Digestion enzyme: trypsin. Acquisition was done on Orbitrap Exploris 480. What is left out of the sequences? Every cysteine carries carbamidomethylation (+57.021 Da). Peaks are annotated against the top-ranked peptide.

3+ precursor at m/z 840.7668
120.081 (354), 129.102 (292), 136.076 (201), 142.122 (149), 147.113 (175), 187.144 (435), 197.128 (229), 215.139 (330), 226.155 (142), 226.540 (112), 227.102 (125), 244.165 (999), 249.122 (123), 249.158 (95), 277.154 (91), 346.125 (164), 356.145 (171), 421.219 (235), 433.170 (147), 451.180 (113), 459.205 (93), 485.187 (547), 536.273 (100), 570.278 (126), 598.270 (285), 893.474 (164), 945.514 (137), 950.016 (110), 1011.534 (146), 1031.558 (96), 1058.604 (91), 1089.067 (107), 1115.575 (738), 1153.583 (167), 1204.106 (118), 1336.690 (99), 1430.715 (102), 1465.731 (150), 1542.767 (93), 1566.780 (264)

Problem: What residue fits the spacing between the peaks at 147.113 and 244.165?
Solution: The interval measures 97.052 and matches proline (P), residue mass 97.053.

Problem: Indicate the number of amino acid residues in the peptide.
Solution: Its length is 22 residues.

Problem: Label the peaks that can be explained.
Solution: y1 +K at 147.113; y2 +P at 244.165; y7++ at 421.219; y9 +GI at 1011.534; y16++ at 893.474; y17++ +I at 950.016; y19++ +DY at 1089.067; y20++ +E at 1153.583; y21++ +T at 1204.106; b2 +IT at 215.139; b4 +ED at 459.205; b14 at 1566.780; y1-H2O at 129.102; y2-H2O at 226.155; b2-H2O at 197.128; a2 at 187.144; internal-PE at 227.102; internal-YI-CO at 249.158; internal-YI at 277.154; internal-TED at 346.125; internal-PEE at 356.145; internal-PEEE at 485.187; internal-PEEEI at 598.270; imm F at 120.081; imm Y at 136.076

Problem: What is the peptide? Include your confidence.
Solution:
- ITEDYISIRDFGVGIPEEEIPK (99%)

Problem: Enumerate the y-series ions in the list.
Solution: y1, y2, y7, y9, y16, y17, y19, y20 and y21.

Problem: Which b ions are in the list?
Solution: b2, b4 and b14.

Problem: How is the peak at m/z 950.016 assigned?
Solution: m/z 950.016 is identified as y17++, representing the last 17 residues (ISIRDFGVGIPEEEIPK), charge 2+.

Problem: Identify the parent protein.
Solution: histidine kinase (Ferpe_1800, H9UEB0), residues 261 to 282.